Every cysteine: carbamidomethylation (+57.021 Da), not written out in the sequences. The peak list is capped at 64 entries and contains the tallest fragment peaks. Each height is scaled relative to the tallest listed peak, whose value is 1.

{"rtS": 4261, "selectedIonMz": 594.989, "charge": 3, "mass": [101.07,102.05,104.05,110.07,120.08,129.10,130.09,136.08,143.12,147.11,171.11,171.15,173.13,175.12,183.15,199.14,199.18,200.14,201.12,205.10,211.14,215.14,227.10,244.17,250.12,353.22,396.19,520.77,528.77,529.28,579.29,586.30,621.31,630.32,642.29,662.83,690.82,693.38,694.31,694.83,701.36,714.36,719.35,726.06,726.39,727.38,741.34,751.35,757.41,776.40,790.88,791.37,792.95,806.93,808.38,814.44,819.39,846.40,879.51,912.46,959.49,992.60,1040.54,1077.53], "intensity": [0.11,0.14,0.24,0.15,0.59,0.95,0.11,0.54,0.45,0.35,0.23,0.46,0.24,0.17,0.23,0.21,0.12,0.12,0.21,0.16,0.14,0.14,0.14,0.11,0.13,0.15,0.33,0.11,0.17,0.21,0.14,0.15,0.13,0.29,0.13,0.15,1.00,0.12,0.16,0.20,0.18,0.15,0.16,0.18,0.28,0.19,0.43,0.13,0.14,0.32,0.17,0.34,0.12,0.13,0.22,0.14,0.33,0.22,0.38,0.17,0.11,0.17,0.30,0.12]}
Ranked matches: {"GLVQRPIDLPDGSM[Oxidation]IR": "99%"}
PTMs: oxidation on M14
Calculated monoisotopic mass: 1781.9458 Da
Order not shown by the fragments: G1-L2, V3-D8, G12-I15
Ion assignments:
ion	m/z
Q immonium	101.07
M immonium	104.05
a2	143.12
b2	171.11
y1	175.12
y7++	396.19
y5	579.29
y6-CH4SO	630.32
y6	694.31
y7-CH4SO	727.38
y7	791.37
y14++	806.93
b8	879.51
b9	992.60

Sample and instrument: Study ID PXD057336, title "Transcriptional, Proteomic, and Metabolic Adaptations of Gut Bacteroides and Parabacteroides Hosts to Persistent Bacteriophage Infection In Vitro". Enzyme: trypsin. Fragmentation: HCD; instrument: Orbitrap Exploris 480.